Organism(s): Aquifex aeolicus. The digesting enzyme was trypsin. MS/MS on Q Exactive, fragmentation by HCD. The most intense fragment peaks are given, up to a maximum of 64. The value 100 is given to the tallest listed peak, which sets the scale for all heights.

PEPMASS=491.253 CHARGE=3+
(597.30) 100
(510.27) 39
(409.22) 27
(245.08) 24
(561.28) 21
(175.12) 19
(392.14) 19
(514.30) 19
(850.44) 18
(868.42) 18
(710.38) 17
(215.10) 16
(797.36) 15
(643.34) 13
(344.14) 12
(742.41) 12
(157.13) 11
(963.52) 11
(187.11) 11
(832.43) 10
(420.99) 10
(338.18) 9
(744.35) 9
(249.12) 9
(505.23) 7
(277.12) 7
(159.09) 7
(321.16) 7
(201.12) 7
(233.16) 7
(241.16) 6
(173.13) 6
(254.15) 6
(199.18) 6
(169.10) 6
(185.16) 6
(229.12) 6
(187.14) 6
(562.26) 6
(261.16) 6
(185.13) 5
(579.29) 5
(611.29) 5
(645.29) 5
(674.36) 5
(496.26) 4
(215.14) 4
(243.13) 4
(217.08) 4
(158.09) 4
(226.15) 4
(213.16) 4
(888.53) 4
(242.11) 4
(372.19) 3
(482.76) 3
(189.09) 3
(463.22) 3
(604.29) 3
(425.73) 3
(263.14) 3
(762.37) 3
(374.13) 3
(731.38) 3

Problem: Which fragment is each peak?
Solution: 175.12 -> y1 | 338.18 -> y2 | 409.22 -> y3 | 510.27 -> y4 | 597.30 -> y5 | 710.38 -> y6 | 215.10 -> b2 | 344.14 -> b3 | 604.29 -> b5 | 762.37 -> b7 | 158.09 -> y1-NH3 | 321.16 -> y2-NH3 | 579.29 -> y5-H2O | 850.44 -> y8-H2O | 425.73 -> y8-H2O 2+ | 963.52 -> y9-H2O | 744.35 -> b7-H2O | 187.11 -> a2 | 173.13 -> internal LS-CO | 187.14 -> internal TL-CO | 189.09 -> internal ST | 201.12 -> internal LS | 215.14 -> internal TL | 217.08 -> internal DE-CO | 233.16 -> internal FL-CO | 245.08 -> internal DE | 249.12 -> internal EF-CO | 261.16 -> internal FL | 277.12 -> internal EF | 374.13 -> internal DEF-H2O | 392.14 -> internal DEF | 505.23 -> internal DEFL

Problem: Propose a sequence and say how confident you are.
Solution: VDEFLGTLSTAYR (99%)

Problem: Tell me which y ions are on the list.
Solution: y1, y2, y3, y4, y5 and y6.